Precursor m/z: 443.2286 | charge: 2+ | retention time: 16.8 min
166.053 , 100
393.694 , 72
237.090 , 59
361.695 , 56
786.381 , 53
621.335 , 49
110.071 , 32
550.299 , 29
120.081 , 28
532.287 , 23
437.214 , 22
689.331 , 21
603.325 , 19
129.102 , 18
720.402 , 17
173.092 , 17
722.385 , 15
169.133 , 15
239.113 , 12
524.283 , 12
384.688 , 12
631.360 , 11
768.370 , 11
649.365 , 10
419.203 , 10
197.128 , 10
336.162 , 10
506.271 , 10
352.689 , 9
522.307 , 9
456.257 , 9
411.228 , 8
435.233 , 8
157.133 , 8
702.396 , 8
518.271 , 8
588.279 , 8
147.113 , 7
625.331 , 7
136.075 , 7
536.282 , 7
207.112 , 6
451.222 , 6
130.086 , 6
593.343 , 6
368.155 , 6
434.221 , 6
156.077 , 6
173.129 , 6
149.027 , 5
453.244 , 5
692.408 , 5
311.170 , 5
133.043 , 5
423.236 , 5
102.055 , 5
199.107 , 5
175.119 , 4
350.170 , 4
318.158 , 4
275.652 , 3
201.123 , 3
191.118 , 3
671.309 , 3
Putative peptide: VPTHTLAM[Oxidation] (prob. 99%)
Monoisotopic mass: 884.4426 Da
Bond coverage: 7 of 7
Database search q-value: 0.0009
Peptide ends: one end was not made by the enzyme
Peak identities:
166.053 , 100 (y_1)
393.694 , 72 (y_7 2+)
237.090 , 59 (y_2)
361.695 , 56 (y_7-CH4SO 2+)
786.381 , 53 (y_7)
621.335 , 49 (int. PTHTLA)
110.071 , 32 (imm H)
550.299 , 29 (int. PTHTL)
120.081 , 28 (unassigned)
532.287 , 23 (unassigned)
437.214 , 22 (int. PTHT)
689.331 , 21 (y_6)
603.325 , 19 (unassigned)
129.102 , 18 (unassigned)
720.402 , 17 (b_7)
173.092 , 17 (y_2-CH4SO)
722.385 , 15 (y_7-CH4SO)
169.133 , 15 (a_2)
239.113 , 12 (int. TH)
524.283 , 12 (y_5-CH4SO)
384.688 , 12 (y_7-H2O 2+)
631.360 , 11 (b_6-H2O)
768.370 , 11 (y_7-H2O)
649.365 , 10 (b_6)
419.203 , 10 (unassigned)
197.128 , 10 (b_2)
336.162 , 10 (y_6-H2O 2+)
506.271 , 10 (unassigned)
352.689 , 9 (unassigned)
522.307 , 9 (unassigned)
456.257 , 9 (unassigned)
411.228 , 8 (prec-CH4SO 2+)
435.233 , 8 (b_4)
157.133 , 8 (unassigned)
702.396 , 8 (b_7-H2O)
518.271 , 8 (b_5-H2O)
588.279 , 8 (y_5)
147.113 , 7 (unassigned)
625.331 , 7 (y_6-CH4SO)
136.075 , 7 (unassigned)
536.282 , 7 (b_5)
207.112 , 6 (unassigned)
451.222 , 6 (y_4)
130.086 , 6 (unassigned)
593.343 , 6 (unassigned)
368.155 , 6 (unassigned)
434.221 , 6 (prec-H2O 2+)
156.077 , 6 (unassigned)
173.129 , 6 (unassigned)
149.027 , 5 (unassigned)
453.244 , 5 (int. THTL)
692.408 , 5 (a_7)
311.170 , 5 (unassigned)
133.043 , 5 (unassigned)
423.236 , 5 (int. HTLA)
102.055 , 5 (y_1-CH4SO)
199.107 , 5 (int. PT)
175.119 , 4 (unassigned)
350.170 , 4 (y_3)
318.158 , 4 (unassigned)
275.652 , 3 (unassigned)
201.123 , 3 (unassigned)
191.118 , 3 (unassigned)
671.309 , 3 (unassigned)

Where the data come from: Experimental condition: run type: standard; material: synthetic tryptic peptide pool. MS instrument: Orbitrap Fusion ETD | fragmentation: HCD. These are synthetic peptides, not a digest.